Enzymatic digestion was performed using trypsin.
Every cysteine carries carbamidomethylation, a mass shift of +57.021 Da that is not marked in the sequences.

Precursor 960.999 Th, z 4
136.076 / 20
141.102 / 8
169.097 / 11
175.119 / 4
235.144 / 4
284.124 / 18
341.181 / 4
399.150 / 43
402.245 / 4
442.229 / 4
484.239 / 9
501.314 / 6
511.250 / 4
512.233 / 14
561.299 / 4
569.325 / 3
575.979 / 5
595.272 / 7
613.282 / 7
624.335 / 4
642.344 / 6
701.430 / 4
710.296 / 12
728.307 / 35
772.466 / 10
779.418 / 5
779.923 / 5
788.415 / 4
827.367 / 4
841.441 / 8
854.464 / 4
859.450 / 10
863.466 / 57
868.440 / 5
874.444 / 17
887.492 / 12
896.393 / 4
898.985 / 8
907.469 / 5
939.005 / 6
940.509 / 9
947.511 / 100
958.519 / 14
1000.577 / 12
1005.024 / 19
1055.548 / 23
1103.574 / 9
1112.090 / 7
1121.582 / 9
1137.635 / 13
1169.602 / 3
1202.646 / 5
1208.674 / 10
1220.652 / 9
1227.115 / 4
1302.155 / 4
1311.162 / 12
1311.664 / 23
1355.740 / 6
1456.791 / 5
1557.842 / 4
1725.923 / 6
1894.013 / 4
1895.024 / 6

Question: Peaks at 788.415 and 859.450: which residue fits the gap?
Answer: gap=71.035; residue=alanine (A); residue mass=71.037

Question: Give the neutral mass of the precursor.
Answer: First m/z − 1.00728, then × 4: 3839.967 Da.

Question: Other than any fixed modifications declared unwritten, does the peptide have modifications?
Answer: No, there is none to report.

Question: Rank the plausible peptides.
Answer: TGSITSIQAVYVPADDLTDPAPATTFAHLDATVVLNR [almost certain]

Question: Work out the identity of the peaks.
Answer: 175.12 (y1) | 402.25 (y3) | 501.31 (y4) | 701.43 (y6) | 772.47 (y7) | 887.49 (y8) | 1000.58 (y9) | 1137.64 (y10) | 569.33 (y10²⁺) | 1208.67 (y11) | 1355.74 (y12) | 1456.79 (y13) | 1557.84 (y14) | 779.42 (y14²⁺) | 1725.92 (y16) | 863.47 (y16²⁺) | 575.98 (y16³⁺) | 898.99 (y17²⁺) | 1894.01 (y18) | 947.51 (y18²⁺) | 1005.02 (y19²⁺) | 1055.55 (y20²⁺) | 1112.09 (y21²⁺) | 1169.60 (y22²⁺) | 1227.12 (y23²⁺) | 1311.16 (y25²⁺) | 874.44 (y25³⁺) | 907.47 (y26³⁺) | 788.42 (b8) | 859.45 (b9) | 958.52 (b10) | 1121.58 (b11) | 1220.65 (b12) | 854.46 (y16-H2O²⁺) | 939.01 (y18-NH3²⁺) | 1302.16 (y25-H2O²⁺) | 341.18 (b4-H2O) | 442.23 (b5-H2O) | 642.34 (b7-H2O) | 841.44 (b9-H2O) | 940.51 (b10-H2O) | 1103.57 (b11-H2O) | 1202.65 (b12-H2O) | 141.10 (PA-CO internal) | 169.10 (PA internal) | 284.12 (PAD internal) | 399.15 (PADD internal) | 512.23 (PADDL internal) | 613.28 (PADDLT internal) | 136.08 (immonium Y) | 779.92 (y14²⁺ 13C) | 1311.66 (y25²⁺ 13C) | 1895.02 (y18 13C)

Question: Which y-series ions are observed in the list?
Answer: y1, y3, y4, y6, y7, y8, y9, y10, y11, y12, y13, y14, y16, y17, y18, y19, y20, y21, y22, y23, y25 and y26.

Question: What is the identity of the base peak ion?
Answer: That peak, m/z 947.511, is y18²⁺: the last 18 residues (PAPATTFAHLDATVVLNR), charge 2+.